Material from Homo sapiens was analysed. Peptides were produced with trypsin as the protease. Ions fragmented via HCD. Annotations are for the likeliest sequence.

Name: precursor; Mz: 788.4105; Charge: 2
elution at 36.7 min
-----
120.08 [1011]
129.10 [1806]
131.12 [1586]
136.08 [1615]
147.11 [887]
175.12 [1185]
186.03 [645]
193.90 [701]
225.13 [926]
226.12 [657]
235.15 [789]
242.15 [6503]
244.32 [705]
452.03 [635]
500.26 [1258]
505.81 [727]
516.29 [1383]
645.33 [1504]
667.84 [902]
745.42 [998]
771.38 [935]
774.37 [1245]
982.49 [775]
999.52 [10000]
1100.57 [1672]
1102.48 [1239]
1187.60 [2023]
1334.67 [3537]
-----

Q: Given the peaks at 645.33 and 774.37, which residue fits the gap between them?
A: Here the gap is 129.04, a match for glutamate (E) with its residue mass of 129.04.

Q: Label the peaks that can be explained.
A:
m/z 175.12: y1
m/z 516.29: y5
m/z 645.33: y6
m/z 774.37: y7
m/z 999.52: y9
m/z 500.26: y9²⁺
m/z 1100.57: y10
m/z 1187.60: y11
m/z 1334.67: y12
m/z 667.84: y12²⁺
m/z 242.15: b2
m/z 982.49: y9-NH3
m/z 225.13: b2-NH3
m/z 120.08: imm F

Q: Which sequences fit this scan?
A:
#1 LQFSTPKEEVGANR (very high, 99%)